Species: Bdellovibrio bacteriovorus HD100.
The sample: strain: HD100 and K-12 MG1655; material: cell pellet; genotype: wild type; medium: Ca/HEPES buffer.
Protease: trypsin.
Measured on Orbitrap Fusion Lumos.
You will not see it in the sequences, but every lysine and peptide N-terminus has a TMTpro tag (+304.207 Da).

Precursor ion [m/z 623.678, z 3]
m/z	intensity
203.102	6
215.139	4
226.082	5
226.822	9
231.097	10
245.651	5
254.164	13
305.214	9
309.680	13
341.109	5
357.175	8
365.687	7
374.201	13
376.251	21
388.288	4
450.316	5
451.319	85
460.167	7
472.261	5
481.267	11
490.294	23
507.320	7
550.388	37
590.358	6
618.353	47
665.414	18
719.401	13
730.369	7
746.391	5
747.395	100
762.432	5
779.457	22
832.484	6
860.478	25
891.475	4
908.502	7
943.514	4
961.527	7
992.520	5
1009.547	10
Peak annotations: y1 451.319, y2 550.388, y3 665.414, y4 779.457, y5 908.502, y6 1009.547, b1 376.251, b2 490.294, b3 618.353, b4 747.395, b5 860.478, b6 961.527, y4-17 762.432, y5-17 891.475, y6-17 992.520, b4-17 730.369, b6-18 943.514, a3 590.358, a4 719.401, a5 832.484, int TE-28 203.102, int IT 215.139, int TE 231.097, int TEND 460.167, cleaved tag 305.214
Rank 1: ANQEITENDVK
Estimated confidence: 0.99
Molecular formula: C67[13C]14H135N17[15N]4O28
Explained intensity: 81%
Source protein: DNA-directed RNA polymerase subunit beta' (rpoC, Q6MJ10)
Measured neutral mass: 1868.012 Da
Residues whose order the peaks leave open: none